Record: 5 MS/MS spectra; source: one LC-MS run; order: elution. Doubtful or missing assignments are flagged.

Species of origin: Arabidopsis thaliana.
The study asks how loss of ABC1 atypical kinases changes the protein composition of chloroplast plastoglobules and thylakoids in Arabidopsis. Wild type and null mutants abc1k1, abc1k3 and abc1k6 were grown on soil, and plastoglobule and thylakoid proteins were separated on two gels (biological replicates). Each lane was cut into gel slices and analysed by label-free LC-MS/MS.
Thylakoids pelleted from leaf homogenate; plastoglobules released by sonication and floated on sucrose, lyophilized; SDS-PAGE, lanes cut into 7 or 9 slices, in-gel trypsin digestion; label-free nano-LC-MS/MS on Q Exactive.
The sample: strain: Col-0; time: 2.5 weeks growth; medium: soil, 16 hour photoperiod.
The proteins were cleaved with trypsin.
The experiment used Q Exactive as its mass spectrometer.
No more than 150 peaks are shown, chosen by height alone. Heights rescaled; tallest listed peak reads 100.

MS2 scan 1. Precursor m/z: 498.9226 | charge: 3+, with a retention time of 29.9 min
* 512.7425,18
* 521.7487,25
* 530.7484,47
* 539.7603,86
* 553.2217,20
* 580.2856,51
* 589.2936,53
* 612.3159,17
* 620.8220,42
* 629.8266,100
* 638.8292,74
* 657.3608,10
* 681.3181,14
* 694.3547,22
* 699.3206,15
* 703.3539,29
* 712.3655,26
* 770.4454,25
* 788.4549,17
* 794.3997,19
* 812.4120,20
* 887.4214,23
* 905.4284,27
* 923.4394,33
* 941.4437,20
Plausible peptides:
1. AFVVHELKDDLGK with an aluminium ion in place of three protons (+23.958 Da) (unlocalised) (prob. 0.90)
Fragment assignments: y11-H2O++ (629.8266) | y9++ (539.7603) | y11++ (638.8292) | y10++ (589.2936) | y10-H2O++ (580.2856) | y8-H2O (923.4394) | y12-H2O++ (703.3539) | y12++ (712.3655) | y5-H2O (553.2217) | y8 (941.4437) | y7 (812.4120) | y7-H2O (794.3997) | y6 (699.3206) | y6-H2O (681.3181)

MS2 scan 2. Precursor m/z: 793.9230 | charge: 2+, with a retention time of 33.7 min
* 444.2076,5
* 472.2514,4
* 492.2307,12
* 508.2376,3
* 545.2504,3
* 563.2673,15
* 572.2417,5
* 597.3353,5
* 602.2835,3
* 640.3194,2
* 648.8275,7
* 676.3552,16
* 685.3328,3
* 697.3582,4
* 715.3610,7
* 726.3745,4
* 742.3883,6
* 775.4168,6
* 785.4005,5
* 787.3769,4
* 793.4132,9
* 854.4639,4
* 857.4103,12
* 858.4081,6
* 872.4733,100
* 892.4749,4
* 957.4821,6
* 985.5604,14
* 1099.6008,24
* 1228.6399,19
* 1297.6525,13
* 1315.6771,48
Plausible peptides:
1. ATVSENLPVLATDEK (prob. 0.90)
PTMs: none | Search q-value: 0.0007 | Protein: UPF0603 protein At1g54780, chloroplastic (At1g54780, Q9ZVL6) | Position in protein: 196-210 | Residues whose order the peaks leave open: A1-V3, T12-K15
Fragment assignments: y8 (872.4733) | y12 (1315.6771) | y10 (1099.6008) | y11 (1228.6399) | y6 (676.3552) | y5 (563.2673) | y9 (985.5604) | y12-H2O (1297.6525) | y4 (492.2307) | b7 (715.3610) | y7 (775.4168) | p-NH3++ (785.4005) | internal SENL (444.2076) | y8-H2O (854.4639) | b7-H2O (697.3582) | b6 (602.2835) | y5-H2O (545.2504)

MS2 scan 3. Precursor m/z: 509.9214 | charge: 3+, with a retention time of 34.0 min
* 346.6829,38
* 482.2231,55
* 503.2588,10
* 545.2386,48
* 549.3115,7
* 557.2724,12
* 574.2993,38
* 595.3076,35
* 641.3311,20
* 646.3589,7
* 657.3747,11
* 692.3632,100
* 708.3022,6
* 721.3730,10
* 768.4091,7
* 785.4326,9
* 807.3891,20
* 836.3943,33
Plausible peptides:
1. KYPGGAFDPLGYS(+27.99)K (prob. 0.40)
Fragment assignments: y6 (692.3632) | y4 (482.2231) | internal PGGAFD (545.2386) | b6 (574.2993) | y6++ (346.6829) | y5 (595.3076) | b8 (836.3943) | y7 (807.3891) | b6-NH3 (557.2724) | b7 (721.3730) | b5 (503.2588)

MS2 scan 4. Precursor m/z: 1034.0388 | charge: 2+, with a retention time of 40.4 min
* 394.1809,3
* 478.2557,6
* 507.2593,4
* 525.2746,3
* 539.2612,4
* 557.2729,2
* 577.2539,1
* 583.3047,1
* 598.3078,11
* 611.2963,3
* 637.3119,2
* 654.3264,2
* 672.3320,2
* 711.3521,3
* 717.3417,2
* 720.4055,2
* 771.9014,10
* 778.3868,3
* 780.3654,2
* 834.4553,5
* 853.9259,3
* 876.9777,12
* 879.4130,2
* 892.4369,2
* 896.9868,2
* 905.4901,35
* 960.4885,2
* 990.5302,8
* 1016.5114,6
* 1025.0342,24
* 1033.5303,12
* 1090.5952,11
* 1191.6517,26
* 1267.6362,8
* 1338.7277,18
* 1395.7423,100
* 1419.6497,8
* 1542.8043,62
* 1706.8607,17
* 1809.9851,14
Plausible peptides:
1. EQGPLFGFTK(+57.02)ANELFVGR (prob. 0.70)
Fragment assignments: y12 (1395.7423) | y13 (1542.8043) | y8 (905.4901) | y10 (1191.6517) | p-H2O++ (1025.0342) | y11 (1338.7277) | y16 (1809.9851) | y15++ (876.9777) | y9 (1090.5952) | y13++ (771.9014) | y7 (834.4553) | b5-H2O (507.2593) | b4-H2O (394.1809) | b5 (525.2746) | b7-H2O (711.3521) | y16-NH3++ (896.9868) | y6 (720.4055) | b6-H2O (654.3264) | b6 (672.3320)

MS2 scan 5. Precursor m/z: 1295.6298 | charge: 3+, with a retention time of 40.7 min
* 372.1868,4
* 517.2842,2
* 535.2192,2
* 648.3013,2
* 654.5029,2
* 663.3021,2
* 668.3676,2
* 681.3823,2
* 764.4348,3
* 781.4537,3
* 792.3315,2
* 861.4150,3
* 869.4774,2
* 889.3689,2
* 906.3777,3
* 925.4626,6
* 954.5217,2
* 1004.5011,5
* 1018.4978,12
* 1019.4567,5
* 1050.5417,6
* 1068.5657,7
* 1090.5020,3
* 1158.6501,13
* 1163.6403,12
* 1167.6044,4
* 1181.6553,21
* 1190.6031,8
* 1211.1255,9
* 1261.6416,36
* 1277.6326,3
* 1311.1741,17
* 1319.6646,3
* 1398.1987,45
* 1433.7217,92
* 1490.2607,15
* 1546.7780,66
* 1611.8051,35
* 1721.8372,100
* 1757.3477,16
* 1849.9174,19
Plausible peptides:
1. LEEAGYENIAC(+71.04)VTSGLQSVKPGTFESVGSTELQNAGK (prob. 0.40)
Fragment assignments: b16 (1721.8372) | y28++ (1433.7217) | y27++ (1398.1987) | y25++ (1261.6416) | y31++ (1611.8051) | y18 (1849.9174) | y26++ (1311.1741) | y34++ (1757.3477) | y29++ (1490.2607) | y24++ (1211.1255) | y12 (1190.6031) | y18++ (925.4626) | y10 (1004.5011) | b9 (1019.4567) | y23++ (1167.6044) | y4-NH3 (372.1868) | y13 (1319.6646) | y17++ (861.4150) | b8 (906.3777) | b10 (1090.5020) | b6 (663.3021) | b7 (792.3315) | b8-NH3 (889.3689)